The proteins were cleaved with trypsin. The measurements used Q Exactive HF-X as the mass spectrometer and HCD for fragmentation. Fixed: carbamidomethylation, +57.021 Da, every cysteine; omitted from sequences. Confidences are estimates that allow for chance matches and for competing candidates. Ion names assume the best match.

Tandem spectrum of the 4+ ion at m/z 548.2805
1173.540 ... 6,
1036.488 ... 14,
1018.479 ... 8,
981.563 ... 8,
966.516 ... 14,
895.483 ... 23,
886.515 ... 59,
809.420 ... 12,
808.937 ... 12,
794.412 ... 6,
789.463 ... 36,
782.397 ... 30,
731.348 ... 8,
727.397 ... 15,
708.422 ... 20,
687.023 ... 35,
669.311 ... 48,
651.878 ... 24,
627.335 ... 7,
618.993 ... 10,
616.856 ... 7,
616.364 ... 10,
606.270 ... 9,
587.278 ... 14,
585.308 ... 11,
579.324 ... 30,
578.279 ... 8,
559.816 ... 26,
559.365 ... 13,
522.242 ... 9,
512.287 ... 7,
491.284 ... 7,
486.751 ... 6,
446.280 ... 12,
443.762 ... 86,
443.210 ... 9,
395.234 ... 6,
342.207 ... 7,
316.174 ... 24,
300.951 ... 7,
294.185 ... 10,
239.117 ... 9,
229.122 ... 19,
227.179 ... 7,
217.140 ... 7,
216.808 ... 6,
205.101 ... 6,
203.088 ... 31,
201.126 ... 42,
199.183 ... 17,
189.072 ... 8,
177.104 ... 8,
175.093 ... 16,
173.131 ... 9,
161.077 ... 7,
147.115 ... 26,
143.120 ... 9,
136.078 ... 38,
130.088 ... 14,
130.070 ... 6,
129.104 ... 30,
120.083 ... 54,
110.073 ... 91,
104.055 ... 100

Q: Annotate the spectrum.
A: 147.115: y1, 294.185: y2, 579.324: y5, 789.463: y7, 395.234: y7++, 886.515: y8, 443.762: y8++, 512.287: y9++, 627.335: y11++, 727.397: y13++, 808.937: y14++, 585.308: y15+++, 618.993: y16+++, 687.023: y18+++, 189.072: b2, 129.104: y1-H2O, 130.088: y1-NH3, 161.077: a2, 173.131: internal-SI-CO, 177.104: internal-GF-CO, 201.126: internal-SI, 205.101: internal-GF, 239.117: internal-TH, 443.210: internal-GFTH, 104.055: imm. M, 110.073: imm. H, 120.083: imm. F, 136.078: imm. Y

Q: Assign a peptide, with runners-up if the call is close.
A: MGFTHYSITEHPPLPTSFK
How sure: confident, 99%
Another precursor seems to contribute: DLIALHGDHLITVAR, 3+, precursor 548.65. Ions: 229.122: b2, 342.207: b3, 446.280: y4, 559.365: y5, 981.563: y9